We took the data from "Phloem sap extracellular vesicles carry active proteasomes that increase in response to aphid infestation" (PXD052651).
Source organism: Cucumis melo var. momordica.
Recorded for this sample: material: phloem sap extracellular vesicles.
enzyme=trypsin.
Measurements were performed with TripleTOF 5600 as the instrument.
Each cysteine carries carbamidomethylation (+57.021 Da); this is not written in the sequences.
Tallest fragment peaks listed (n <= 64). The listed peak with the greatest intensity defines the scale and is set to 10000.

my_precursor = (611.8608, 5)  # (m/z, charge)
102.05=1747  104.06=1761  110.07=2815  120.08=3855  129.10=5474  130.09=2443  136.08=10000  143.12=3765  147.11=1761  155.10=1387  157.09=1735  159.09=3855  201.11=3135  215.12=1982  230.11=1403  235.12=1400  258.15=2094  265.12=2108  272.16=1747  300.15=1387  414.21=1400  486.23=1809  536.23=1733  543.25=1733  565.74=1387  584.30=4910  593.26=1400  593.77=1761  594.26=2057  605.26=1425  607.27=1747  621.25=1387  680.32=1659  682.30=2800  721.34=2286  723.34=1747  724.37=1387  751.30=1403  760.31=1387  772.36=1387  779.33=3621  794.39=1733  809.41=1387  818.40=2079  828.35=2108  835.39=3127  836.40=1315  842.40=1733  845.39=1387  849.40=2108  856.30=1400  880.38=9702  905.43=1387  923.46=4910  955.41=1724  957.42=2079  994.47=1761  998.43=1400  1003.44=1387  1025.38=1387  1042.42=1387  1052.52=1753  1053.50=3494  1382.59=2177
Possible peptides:
1. VDDRHGCDSTKEYEFSMYNHGGHWK, probable, 90%
Mods: only the fixed ones
Molecular formula: C131H183N39O43S2
Cleavages seen: 8 of 24
Protein match: Protein PHLOEM PROTEIN 2-LIKE A1-like (E5676_scaffold1317G00730, A0A5D3BZV6)
Position in protein: 128-152
Organism: Cucumis melo
Precursor neutral mass: 3054.268 Da
Assignments:
y1	147.11
y5	584.30
y6	721.34
y7	835.39
y11++	682.30
y13++	828.35
b4	486.23
b6	680.32
y1-H2O	129.10
y1-NH3	130.09
y16-H2O++	998.43
b9-NH3	1025.38
b12-H2O	1382.59
Imm-E	102.05
Imm-M	104.06
Imm-H	110.07
Imm-F	120.08
Imm-Y	136.08
Imm-W	159.09